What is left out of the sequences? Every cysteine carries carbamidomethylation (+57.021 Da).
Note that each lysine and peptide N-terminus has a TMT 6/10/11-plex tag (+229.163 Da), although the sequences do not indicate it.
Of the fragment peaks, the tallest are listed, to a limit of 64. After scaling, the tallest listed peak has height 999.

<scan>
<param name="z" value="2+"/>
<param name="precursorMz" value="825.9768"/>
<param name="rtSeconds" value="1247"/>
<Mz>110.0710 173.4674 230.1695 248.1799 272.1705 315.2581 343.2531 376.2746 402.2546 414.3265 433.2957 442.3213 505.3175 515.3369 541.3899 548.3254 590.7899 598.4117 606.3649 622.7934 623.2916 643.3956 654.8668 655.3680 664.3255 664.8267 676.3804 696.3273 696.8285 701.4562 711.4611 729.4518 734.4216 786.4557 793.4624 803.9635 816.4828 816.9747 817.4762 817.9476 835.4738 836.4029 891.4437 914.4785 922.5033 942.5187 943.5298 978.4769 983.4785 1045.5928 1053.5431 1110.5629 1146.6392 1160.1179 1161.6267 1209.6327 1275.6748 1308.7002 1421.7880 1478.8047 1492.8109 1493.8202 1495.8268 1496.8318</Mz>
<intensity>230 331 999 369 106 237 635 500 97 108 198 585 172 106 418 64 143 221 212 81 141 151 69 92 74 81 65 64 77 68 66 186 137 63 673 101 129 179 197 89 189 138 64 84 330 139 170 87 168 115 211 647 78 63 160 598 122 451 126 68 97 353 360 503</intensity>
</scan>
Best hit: LVVGMSTQTEK - high
Modified residues: only the fixed ones; Molecular formula: C66[13C]8H129N15[15N]2O22S; Calculated mass: 1649.9428 Da; Error: -2.3 ppm; Share of listed intensity explained: 56%; Cleavages seen: 10 of 10; From protein: AP-2 complex subunit alpha (CTHT_0005520, G0RY58); Measured neutral mass: 1649.939 Da; Residues the ladder does not order: none
Peak annotations:
230.1695  tag ion
1110.5629  y(8)
343.2531  b(1)
1209.6327  y(9)
442.3213  b(2)
376.2746  y(1)
1308.7002  y(10)
541.3899  b(3)
922.5033  y(6)
315.2581  a(1)
598.4117  b(4)
606.3649  y(3)
1053.5431  y(7)
817.4762  prec-18(2+) isotope
835.4738  y(5)
729.4518  b(5)
816.9747  prec-18(2+)
505.3175  y(2)
734.4216  y(4)
816.4828  b(6)
1275.6748  b(10)
1045.5928  b(8)
414.3265  a(2)
1146.6392  b(9)
701.4562  a(5)

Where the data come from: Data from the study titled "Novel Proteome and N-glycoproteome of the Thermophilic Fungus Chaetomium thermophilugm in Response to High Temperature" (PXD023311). In terms of species, the sample is from Thermochaetoides thermophila. Sample conditions: strain: CGMCC 3.17990; material: mycelium; medium: CCM medium; time: 3 days growth; temperature: 30, 50 and 55 °C mixed in one TMT set; fraction: 12. Protease: trypsin. The instrument was Q Exactive Plus, and the fragmentation method was HCD.